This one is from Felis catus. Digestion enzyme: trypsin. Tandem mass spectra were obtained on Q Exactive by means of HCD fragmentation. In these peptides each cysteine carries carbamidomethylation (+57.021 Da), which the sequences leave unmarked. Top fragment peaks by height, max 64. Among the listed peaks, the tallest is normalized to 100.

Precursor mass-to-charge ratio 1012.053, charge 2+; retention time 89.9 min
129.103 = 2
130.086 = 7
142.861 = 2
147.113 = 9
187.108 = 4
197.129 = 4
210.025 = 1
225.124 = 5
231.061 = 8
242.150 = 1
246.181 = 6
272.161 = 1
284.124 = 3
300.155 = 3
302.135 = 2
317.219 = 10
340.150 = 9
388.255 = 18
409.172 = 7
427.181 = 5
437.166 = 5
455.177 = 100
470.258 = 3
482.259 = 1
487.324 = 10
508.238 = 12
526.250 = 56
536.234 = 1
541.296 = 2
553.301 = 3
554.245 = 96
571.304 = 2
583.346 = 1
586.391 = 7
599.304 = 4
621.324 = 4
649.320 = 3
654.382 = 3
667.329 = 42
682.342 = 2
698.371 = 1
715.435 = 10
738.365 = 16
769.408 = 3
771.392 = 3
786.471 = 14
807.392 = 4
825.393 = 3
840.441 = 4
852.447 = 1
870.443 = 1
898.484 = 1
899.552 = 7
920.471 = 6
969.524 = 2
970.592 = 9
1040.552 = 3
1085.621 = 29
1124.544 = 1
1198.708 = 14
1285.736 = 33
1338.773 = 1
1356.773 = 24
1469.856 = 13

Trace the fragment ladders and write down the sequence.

From precursor m/z 1012.053 and charge 2+, the neutral mass comes to 2022.091 Da.

The y ions, taken from the C-terminus, build up from water plus a proton (19.018):
y1 147.113: +128.095 = K
y2 246.181: +99.068 = V
y3 317.219: +71.038 = A
y4 388.255: +71.036 = A
y5 487.324: +99.069 = V
y6 586.391: +99.067 = V
y7 715.435: +129.044 = E
y8 786.471: +71.036 = A
y9 899.552: +113.081 = L/I
y10 970.592: +71.040 = A
y11 1085.621: +115.029 = D
y12 1198.708: +113.087 = L/I
y13 1285.736: +87.028 = S
y14 1356.773: +71.037 = A
y15 1469.856: +113.083 = L/I
Last y -> MH+ (whole peptide): 553.24 = residues not identified by this step

b series, reading in from the N-terminus, initial value a proton (1.007):
b? 225.124: +224.117 = residues not identified by this step
b? 340.150: +115.026 = D
b? 455.177: +115.027 = D
b? 554.245: +99.068 = V
b? 667.329: +113.084 = L/I
b? 738.365: +71.036 = A
b? 825.393: +87.028 = S
b? 1124.544: +299.151 = a gap that may be L/I + W (this step gives no order)

Partial sequence: [gap 224.117]DDVLASLDALAEVVAAVK. Any L could be I.

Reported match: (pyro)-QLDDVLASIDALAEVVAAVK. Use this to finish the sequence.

224.117: (pyro)-QL, 224.116 by calculation
Total: 2022.088 Da calculated, 2022.091 Da from the precursor.

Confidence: high, 99%
Ion assignments: {"y1-H2O": 129.103, "y1-NH3": 130.086, "y1": 147.113, "a2": 197.129, "b2": 225.124, "DD internal": 231.061, "VAA internal": 242.150, "y2": 246.181, "LAS internal": 272.161, "IDA internal": 300.155, "y3": 317.219, "b3": 340.150, "y4": 388.255, "a4": 427.181, "b4-H2O": 437.166, "b4": 455.177, "y5": 487.324, "a5": 526.250, "b5-H2O": 536.234, "b5": 554.245, "y6": 586.391, "b6-H2O": 649.320, "b6": 667.329, "y7": 715.435, "b7": 738.365, "y8": 786.471, "b8-H2O": 807.392, "b8": 825.393, "y9": 899.552, "b9-H2O": 920.471, "y10": 970.592, "y11": 1085.621, "b11": 1124.544, "y12": 1198.708, "y13": 1285.736, "y14-H2O": 1338.773, "y14": 1356.773, "y15": 1469.856}